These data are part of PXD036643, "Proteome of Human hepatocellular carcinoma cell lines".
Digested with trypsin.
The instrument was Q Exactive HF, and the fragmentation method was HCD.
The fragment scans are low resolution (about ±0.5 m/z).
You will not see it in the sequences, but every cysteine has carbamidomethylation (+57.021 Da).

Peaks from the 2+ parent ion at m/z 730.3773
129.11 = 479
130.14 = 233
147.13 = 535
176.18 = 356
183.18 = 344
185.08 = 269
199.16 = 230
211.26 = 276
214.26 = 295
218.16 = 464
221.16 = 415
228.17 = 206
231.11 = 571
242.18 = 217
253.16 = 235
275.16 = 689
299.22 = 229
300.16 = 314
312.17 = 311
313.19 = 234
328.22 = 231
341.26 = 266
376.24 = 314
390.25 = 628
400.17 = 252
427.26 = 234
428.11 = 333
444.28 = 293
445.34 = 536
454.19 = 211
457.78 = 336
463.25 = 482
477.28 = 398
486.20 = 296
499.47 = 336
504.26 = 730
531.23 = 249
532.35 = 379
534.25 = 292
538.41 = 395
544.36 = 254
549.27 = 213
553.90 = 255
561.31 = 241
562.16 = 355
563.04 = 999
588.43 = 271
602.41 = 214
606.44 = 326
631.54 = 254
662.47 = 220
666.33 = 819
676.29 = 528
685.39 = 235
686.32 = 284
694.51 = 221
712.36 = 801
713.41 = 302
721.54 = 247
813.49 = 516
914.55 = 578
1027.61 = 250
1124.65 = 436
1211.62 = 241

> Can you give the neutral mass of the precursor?
1458.740 Da, calculated as (m/z − 1.00728) × 2.

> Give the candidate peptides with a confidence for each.
FTSPLTHNVSGTAK 0.99

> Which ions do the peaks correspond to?
y1-H2O (129.11), y1 (147.13), y2 (218.16), a2 (221.16), b2-H2O (231.11), y4 (376.24), y9^2+ (457.78), y5 (463.25), b9^2+ (499.47), y6-H2O (544.36), y11-H2O^2+ (553.90), y11^2+ (563.04), y12^2+ (606.44), y7 (676.29), precursor-H2O^2+ (721.54), y8 (813.49), y9 (914.55), y10 (1027.61), y11 (1124.65), y12 (1211.62)

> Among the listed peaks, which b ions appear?
b9.

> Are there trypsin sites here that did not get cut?
None present.

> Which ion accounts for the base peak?
What appears at m/z 563.04 is y11^2+, namely the last 11 residues (PLTHNVSGTAK), charge 2+.